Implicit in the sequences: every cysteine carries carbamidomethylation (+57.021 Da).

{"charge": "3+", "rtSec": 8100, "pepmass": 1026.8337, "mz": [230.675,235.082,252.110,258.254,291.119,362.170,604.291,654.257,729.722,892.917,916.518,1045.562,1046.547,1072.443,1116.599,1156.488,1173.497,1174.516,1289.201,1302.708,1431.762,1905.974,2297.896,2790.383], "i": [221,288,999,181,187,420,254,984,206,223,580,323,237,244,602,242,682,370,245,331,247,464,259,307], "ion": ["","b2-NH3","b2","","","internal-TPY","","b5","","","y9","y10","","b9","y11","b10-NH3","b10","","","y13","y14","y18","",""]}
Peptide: HNTWDPSYATPYTLESVAEGVEKLGASR, probable
Formula: C136H204N36O46 | Precursor error: +2.0 ppm | Share of listed intensity explained: 70% | Cleavages seen: 9 of 27 | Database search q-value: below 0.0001 | Species: Leishmania tarentolae | Residues whose order the peaks leave open: H1-N2, T3-D5, P6-A9, P11-L14, S16-V17, G20-R28

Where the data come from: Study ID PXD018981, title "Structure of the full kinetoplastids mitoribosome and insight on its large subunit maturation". The study's record names Leishmania tarentolae and Trypanosoma cruzi cruzi. Digestion was done with trypsin. Acquisition instrument: Q Exactive.